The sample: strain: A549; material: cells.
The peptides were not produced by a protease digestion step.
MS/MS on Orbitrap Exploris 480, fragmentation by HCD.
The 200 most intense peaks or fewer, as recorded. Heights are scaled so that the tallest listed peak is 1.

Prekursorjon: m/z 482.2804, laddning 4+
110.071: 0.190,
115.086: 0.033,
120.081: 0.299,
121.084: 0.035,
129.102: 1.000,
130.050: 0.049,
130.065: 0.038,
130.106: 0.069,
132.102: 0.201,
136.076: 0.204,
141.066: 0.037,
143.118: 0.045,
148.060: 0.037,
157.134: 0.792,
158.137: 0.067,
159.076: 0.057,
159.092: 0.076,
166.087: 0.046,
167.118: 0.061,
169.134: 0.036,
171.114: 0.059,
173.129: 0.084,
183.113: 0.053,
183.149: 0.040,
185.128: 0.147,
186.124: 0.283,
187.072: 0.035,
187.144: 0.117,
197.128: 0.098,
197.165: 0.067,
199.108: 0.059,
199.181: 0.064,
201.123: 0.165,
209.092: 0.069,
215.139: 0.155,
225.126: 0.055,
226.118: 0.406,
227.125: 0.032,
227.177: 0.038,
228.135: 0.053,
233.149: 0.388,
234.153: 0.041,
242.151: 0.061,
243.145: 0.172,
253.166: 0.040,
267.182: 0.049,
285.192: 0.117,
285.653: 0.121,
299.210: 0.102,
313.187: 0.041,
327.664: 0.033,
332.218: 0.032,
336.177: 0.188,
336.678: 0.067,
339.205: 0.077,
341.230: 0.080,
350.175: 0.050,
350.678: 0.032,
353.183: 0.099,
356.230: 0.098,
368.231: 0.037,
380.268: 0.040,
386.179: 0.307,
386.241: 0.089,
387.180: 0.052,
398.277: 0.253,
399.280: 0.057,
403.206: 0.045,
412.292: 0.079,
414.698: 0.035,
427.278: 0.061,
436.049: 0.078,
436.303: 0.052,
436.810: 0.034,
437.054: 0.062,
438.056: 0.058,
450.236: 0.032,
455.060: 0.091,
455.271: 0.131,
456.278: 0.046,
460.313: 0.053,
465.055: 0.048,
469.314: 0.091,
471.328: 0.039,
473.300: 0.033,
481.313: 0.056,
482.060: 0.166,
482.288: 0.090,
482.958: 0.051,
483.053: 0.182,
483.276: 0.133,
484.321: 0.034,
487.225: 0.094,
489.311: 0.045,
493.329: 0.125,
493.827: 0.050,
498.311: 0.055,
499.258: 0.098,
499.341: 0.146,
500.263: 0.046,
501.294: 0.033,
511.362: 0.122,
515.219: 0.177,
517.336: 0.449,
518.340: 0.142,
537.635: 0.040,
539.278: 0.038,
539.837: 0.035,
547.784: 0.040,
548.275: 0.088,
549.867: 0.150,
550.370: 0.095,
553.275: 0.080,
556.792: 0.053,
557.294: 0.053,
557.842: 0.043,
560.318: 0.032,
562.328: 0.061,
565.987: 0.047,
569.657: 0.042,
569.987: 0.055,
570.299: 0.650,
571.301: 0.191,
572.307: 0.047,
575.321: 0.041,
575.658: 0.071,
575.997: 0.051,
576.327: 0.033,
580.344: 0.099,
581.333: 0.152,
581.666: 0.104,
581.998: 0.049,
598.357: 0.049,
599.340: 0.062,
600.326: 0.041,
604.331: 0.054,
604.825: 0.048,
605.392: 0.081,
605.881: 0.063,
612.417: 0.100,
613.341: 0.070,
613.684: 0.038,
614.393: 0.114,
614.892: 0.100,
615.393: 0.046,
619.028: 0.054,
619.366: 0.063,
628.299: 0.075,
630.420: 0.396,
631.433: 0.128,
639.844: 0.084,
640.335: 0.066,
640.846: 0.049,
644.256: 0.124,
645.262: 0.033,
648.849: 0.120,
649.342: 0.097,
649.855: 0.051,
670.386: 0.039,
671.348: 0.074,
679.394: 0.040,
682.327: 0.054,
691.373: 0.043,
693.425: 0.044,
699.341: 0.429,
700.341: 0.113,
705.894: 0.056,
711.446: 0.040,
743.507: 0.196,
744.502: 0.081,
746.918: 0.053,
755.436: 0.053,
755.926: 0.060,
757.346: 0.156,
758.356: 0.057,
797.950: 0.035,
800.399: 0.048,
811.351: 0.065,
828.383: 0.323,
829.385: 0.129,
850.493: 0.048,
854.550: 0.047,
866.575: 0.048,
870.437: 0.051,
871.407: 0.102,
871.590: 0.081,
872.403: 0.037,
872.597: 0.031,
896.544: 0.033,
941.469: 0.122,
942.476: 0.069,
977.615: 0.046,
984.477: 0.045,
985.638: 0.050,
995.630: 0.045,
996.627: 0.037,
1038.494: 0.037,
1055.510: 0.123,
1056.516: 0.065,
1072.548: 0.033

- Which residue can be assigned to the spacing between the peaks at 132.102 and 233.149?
  It works out to 101.047, which fits threonine (T) (residue mass 101.048).

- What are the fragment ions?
  132.102 (y1) | 143.118 (int LG-CO) | 157.134 (a2) | 158.137 (a2 M+1) | 167.118 (b2-H2O) | 171.114 (int LG) | 173.129 (int VT-CO) | 183.113 (int VT-H2O) | 185.128 (b2) | 186.124 (int GK) | 199.181 (int LL-CO) | 201.123 (int VT) | 215.139 (y2-H2O) | 227.177 (int LL) | 228.135 (int LN) | 233.149 (y2) | 234.153 (y2 M+1) | 243.145 (int NK) | 285.192 (int GKV) | 285.653 (b5++) | 299.210 (int LGK) | 332.218 (y3) | 341.230 (b3) | 350.175 (b6++) | 350.678 (b6++ M+1) | 356.230 (int LNK) | 386.179 (int RND) | 386.241 (int GKVT) | 387.180 (int RND M+1) | 398.277 (int LGKV) | 399.280 (int LGKV M+1) | 412.292 (int KLLG) | 414.698 (b7++) | 427.278 (a4) | 436.303 (y8++) | 455.271 (b4) | 456.278 (b4 M+1) | 460.313 (y4) | 469.314 (int LNKL) | 484.321 (y9-H2O++) | 493.329 (y9++) | 493.827 (y9++ M+1) | 499.258 (int IRND) | 500.263 (int IRND M+1) | 515.219 (int RNDE) | 517.336 (y5) | 518.340 (y5 M+1) | 549.867 (y10++) | 550.370 (y10++ M+1) | 553.275 (b5-NH3) | 570.299 (b5) | 571.301 (b5 M+1) | 572.307 (b5 M+2) | 581.333 (y15+++) | 581.666 (y15+++ M+1) | 581.998 (y15+++ M+2) | 605.881 (y11-NH3++) | 612.417 (y6-H2O) | 614.393 (y11++) | 614.892 (y11++ M+1) | 615.393 (y11++ M+2) | 619.028 (y16+++) | 619.366 (y16+++ M+1) | 630.420 (y6) | 639.844 (b11-H2O++) | 640.335 (b11-NH3++) | 648.849 (b11++) | 670.386 (y12-NH3++) | 671.348 (a6) | 699.341 (b6) | 700.341 (b6 M+1) | 743.507 (y7) | 797.950 (b14++) | 811.351 (b7-NH3) | 828.383 (b7) | 829.385 (b7 M+1) | 871.590 (y8) | 872.597 (y8 M+1) | 941.469 (b8) | 942.476 (b8 M+1) | 985.638 (y9) | 1038.494 (b9-NH3) | 1055.510 (b9) | 1056.516 (b9 M+1)

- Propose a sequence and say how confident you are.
  AIRNDEELNKLLGKVTI
Certainty: 99%

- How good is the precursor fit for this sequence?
  That is an error of -1.1 ppm, since the calculated m/z is 482.2809.

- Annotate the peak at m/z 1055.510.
  m/z 1055.510 is b9: the first 9 residues (AIRNDEELN), charge 1+.